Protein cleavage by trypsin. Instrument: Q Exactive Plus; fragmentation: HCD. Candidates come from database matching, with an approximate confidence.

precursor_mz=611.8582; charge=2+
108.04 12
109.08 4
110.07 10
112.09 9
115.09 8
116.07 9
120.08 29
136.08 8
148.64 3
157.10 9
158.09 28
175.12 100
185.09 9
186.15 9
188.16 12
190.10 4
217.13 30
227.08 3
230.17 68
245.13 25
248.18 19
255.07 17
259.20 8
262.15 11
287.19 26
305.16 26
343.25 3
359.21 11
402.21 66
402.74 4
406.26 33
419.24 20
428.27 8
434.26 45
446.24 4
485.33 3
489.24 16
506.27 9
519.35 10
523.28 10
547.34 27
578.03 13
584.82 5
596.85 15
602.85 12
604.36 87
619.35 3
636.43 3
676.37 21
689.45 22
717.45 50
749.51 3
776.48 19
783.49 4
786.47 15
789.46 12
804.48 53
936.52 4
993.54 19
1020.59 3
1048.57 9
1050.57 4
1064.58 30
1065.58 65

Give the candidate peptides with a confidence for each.
[TMT6plex]-GFLGLSPFR, 0.99

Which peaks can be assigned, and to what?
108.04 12 n/a
109.08 4 n/a
110.07 10 n/a
112.09 9 imm. R-NH3
115.09 8 n/a
116.07 9 n/a
120.08 29 imm. F
136.08 8 n/a
148.64 3 n/a
157.10 9 internal-SP-CO
158.09 28 y1-NH3
175.12 100 y1
185.09 9 internal-SP
186.15 9 n/a
188.16 12 n/a
190.10 4 n/a
217.13 30 n/a
227.08 3 n/a
230.17 68 cleaved tag
245.13 25 y4-NH3^2
248.18 19 n/a
255.07 17 n/a
259.20 8 a1
262.15 11 n/a
287.19 26 b1
305.16 26 y2-NH3
343.25 3 n/a
359.21 11 n/a
402.21 66 y3-NH3
402.74 4 n/a
406.26 33 a2
419.24 20 y3
428.27 8 n/a
434.26 45 b2
446.24 4 n/a
485.33 3 n/a
489.24 16 y4-NH3
506.27 9 y4
519.35 10 a3
523.28 10 n/a
547.34 27 b3
578.03 13 n/a
584.82 5 n/a
596.85 15 n/a
602.85 12 precursor-H2O^2
604.36 87 b4
619.35 3 y5
636.43 3 n/a
676.37 21 y6
689.45 22 a5
717.45 50 b5
749.51 3 n/a
776.48 19 a6
783.49 4 n/a
786.47 15 b6-H2O
789.46 12 y7
804.48 53 b6
936.52 4 y8
993.54 19 n/a
1020.59 3 n/a
1048.57 9 n/a
1050.57 4 n/a
1064.58 30 n/a
1065.58 65 n/a

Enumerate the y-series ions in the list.
y1, y3, y4, y5, y6, y7 and y8.

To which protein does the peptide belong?
HAUS augmin-like complex, subunit 6 (Haus6, Q6NV99), residues 381 to 389; number of other genes with the same peptide: 1.

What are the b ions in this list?
b1, b2, b3, b4, b5 and b6.

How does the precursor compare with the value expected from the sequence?
The m/z calculates to 611.8609, so the error is -4.4 ppm.